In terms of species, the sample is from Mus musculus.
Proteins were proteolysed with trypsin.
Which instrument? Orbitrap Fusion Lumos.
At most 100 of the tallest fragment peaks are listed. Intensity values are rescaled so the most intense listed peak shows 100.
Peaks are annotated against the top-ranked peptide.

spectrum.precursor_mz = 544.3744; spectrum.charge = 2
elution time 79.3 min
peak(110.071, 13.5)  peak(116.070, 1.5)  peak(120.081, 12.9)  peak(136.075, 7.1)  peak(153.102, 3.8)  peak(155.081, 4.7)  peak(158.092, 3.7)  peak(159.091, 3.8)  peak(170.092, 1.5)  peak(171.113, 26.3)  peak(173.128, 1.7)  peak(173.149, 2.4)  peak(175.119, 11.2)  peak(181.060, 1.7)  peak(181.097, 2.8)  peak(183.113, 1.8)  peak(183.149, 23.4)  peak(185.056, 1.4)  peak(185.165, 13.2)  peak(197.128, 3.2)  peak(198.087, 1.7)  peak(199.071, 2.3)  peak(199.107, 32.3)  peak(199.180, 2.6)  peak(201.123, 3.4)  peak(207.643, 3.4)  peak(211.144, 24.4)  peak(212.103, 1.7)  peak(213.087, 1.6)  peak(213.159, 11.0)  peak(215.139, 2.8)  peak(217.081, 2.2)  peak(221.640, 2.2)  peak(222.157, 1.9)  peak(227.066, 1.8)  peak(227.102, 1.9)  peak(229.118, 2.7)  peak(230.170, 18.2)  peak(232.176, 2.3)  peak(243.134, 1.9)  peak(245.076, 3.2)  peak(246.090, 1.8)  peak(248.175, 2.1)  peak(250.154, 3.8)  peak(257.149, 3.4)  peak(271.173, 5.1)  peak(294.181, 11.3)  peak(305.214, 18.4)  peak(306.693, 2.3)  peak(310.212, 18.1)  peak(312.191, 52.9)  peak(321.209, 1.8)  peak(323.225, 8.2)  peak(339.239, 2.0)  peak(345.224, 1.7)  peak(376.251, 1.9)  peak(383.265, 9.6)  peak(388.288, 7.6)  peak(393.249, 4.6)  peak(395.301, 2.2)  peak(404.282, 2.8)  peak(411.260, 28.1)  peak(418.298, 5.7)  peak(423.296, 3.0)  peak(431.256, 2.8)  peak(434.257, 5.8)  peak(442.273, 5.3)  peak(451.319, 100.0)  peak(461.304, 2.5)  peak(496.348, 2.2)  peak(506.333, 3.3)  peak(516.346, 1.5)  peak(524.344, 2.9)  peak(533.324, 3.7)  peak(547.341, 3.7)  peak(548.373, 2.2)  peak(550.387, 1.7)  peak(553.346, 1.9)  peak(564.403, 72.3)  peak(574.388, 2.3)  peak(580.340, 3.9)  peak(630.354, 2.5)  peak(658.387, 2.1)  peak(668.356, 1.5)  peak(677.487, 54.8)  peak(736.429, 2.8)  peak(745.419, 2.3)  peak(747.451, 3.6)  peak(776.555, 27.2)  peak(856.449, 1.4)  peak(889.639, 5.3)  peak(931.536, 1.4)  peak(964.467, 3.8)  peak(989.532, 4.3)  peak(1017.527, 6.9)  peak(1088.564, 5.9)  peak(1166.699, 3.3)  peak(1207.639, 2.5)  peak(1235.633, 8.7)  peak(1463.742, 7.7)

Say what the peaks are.
a2 = 171.113, b2-H2O = 181.097, internal PI-CO = 183.149, internal IV-CO = 185.165, b2 = 199.107, internal PI = 211.144, internal IV = 213.159, b3-H2O = 294.181, cleaved tag = 305.214, internal PIV = 310.212, b3 = 312.191, a4 = 383.265, b4-H2O = 393.249, b4 = 411.260, internal PIVI = 423.296, y1 = 451.319, a5 = 496.348, b5-H2O = 506.333, b5 = 524.344, y2 = 564.403, y3 = 677.487, y4 = 776.555, y5 = 889.639

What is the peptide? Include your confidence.
1. TPIVIIK(+304.21)	95%